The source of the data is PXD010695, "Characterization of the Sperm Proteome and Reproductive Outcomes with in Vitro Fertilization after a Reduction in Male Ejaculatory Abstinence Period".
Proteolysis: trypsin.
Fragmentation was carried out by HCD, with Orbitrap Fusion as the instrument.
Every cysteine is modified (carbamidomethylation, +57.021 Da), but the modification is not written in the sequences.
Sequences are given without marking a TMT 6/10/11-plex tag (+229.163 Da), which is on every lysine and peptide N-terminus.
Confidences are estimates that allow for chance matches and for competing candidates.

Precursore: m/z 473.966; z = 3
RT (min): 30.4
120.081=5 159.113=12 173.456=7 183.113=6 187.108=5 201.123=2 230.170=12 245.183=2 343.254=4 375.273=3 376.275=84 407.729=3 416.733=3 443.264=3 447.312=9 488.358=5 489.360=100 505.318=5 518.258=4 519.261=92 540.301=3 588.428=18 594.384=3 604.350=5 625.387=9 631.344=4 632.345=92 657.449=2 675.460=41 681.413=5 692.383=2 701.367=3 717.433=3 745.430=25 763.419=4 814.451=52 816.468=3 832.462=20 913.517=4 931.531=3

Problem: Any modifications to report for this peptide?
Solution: Modifications to report: none.

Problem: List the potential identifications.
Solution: SSDILSVLK
Confidence: 0.99
Other possibilities: n/a

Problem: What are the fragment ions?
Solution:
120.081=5[n/a] 159.113=12[int SV-CO] 173.456=7[n/a] 183.113=6[int LS-H2O] 187.108=5[int SV] 201.123=2[int LS] 230.170=12[tag ion] 245.183=2[y2²⁺] 343.254=4[n/a] 375.273=3[n/a] 376.275=84[y1] 407.729=3[n/a] 416.733=3[n/a] 443.264=3[n/a] 447.312=9[n/a] 488.358=5[n/a] 489.360=100[y2] 505.318=5[n/a] 518.258=4[n/a] 519.261=92[b3] 540.301=3[n/a] 588.428=18[y3] 594.384=3[n/a] 604.350=5[a4] 625.387=9[n/a] 631.344=4[n/a] 632.345=92[b4] 657.449=2[y4-H2O] 675.460=41[y4] 681.413=5[n/a] 692.383=2[n/a] 701.367=3[n/a] 717.433=3[a5] 745.430=25[b5] 763.419=4[n/a] 814.451=52[b6-H2O] 816.468=3[n/a] 832.462=20[b6] 913.517=4[b7-H2O] 931.531=3[b7]

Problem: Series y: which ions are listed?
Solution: y1, y2, y3 and y4.

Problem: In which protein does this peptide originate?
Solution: Ras GTPase-activating-like protein IQGAP2 (IQGAP2, Q13576), residues 554 to 562.

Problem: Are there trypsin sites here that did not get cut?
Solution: The peptide contains none.